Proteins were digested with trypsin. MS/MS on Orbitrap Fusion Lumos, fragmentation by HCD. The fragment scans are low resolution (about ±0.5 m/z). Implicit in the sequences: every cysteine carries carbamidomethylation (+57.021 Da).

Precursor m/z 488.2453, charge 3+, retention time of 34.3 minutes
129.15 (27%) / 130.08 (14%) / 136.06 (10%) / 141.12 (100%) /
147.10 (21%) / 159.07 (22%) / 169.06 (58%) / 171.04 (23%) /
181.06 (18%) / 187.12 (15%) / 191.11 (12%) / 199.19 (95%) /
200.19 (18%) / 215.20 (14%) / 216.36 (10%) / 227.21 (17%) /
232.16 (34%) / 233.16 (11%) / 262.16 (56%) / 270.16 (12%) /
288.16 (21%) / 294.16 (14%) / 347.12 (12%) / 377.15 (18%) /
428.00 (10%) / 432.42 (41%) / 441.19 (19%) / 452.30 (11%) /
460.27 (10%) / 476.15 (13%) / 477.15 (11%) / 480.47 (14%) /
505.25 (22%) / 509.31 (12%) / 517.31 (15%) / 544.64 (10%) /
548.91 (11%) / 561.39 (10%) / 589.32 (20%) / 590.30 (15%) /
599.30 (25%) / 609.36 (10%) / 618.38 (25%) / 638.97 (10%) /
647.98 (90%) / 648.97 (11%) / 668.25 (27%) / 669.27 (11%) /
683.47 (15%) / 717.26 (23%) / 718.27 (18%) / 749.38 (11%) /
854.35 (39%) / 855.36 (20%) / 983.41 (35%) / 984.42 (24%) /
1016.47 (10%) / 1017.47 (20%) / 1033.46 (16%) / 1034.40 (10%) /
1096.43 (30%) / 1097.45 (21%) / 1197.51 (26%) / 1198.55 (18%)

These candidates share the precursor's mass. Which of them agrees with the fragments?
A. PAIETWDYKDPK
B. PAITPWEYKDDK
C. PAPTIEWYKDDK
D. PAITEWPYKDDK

Answer C: PAPTIEWYKDDK. b and y ions matched in the spectrum: 5 for A, 10 for B, 17 for C and 9 for D.

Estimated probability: 0.99
Peak annotations:
136.06: Imm-Y
141.12: a2
147.10: y1
159.07: Imm-W
169.06: b2
262.16: y2
377.15: y3
428.00: y6++
432.42: y10+++
452.30: a5
505.25: y4
548.91: y8++
599.30: y9++
609.36: b6
638.97: y10-H2O++
647.98: y10++
668.25: y5
669.27: y5 isotope
683.47: y11++
854.35: y6
855.36: y6 isotope
983.41: y7
984.42: y7 isotope
1096.43: y8
1097.45: y8 isotope
1197.51: y9
1198.55: y9 isotope